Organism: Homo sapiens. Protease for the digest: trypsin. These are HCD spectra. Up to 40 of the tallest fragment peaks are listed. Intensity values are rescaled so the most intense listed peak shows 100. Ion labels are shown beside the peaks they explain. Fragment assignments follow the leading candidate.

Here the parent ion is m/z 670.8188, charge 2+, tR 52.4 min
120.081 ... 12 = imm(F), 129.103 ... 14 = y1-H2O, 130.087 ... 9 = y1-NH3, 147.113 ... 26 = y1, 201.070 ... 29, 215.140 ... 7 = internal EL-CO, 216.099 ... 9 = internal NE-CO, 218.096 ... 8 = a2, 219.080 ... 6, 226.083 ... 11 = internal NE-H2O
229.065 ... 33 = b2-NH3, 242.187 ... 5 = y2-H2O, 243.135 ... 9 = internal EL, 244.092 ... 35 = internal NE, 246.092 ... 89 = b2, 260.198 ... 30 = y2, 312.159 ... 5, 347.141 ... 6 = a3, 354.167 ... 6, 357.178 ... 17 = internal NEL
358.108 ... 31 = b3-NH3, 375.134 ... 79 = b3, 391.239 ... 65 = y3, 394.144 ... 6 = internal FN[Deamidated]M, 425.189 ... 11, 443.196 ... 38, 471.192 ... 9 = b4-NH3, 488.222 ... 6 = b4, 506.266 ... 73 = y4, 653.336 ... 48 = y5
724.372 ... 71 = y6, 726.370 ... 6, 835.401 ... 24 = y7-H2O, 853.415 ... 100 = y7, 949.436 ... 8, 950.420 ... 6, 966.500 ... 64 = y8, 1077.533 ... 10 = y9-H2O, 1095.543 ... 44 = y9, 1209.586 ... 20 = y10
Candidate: MNELEAFN[Deamidated]MLK
Confidence: confident
Mods: deamidation on N8; Error: +5.8 ppm; From protein: Probable methyltransferase-like protein 25 (METTL25, Q8N6Q8); Organism: Homo sapiens; Order not shown by the fragments: none